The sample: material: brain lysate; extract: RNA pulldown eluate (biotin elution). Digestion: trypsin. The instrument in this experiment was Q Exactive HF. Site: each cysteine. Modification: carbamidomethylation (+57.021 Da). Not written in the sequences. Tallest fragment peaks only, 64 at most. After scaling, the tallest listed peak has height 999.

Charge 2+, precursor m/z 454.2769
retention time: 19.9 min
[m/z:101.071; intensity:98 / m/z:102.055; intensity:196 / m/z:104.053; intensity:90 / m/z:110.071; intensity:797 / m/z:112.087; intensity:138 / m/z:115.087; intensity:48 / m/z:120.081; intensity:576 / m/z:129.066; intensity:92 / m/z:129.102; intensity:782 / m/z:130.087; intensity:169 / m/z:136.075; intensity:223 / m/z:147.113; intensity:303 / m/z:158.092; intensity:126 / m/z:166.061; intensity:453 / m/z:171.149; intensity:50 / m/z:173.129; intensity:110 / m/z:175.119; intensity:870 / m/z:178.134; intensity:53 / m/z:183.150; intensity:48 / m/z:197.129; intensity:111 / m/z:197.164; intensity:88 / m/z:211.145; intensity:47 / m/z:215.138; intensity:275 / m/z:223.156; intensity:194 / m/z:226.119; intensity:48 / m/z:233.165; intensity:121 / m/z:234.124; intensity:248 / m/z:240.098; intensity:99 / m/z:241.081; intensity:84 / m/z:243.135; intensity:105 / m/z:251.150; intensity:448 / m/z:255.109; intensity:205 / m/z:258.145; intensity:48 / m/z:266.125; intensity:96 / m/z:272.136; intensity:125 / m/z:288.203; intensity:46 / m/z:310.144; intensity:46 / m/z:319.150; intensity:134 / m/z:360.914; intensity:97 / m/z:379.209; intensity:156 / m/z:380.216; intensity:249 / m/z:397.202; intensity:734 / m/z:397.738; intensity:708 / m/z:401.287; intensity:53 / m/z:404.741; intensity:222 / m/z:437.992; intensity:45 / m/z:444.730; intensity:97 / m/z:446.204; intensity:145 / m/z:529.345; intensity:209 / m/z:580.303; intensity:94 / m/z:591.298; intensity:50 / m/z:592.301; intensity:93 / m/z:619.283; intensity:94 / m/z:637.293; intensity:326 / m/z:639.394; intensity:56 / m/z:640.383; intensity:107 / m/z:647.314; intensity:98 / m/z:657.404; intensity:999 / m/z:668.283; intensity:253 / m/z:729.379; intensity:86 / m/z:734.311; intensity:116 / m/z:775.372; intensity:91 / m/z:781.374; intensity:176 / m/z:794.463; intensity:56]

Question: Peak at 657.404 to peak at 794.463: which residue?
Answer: The two peaks differ by 137.059; this matches histidine (H), residue mass 137.059.

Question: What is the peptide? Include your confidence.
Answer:
1) IHQQIIR (99%)

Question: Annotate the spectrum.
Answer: imm(Q) = 101.071, imm(H) = 110.071, imm(R-NH3) = 112.087, y1-NH3 = 158.092, y1 = 175.119, a2 = 223.156, b2 = 251.150, y2 = 288.203, b3 = 379.209, y6^2 = 397.738, y3 = 401.287, y4 = 529.345, y5-NH3 = 640.383, y5 = 657.404, y6 = 794.463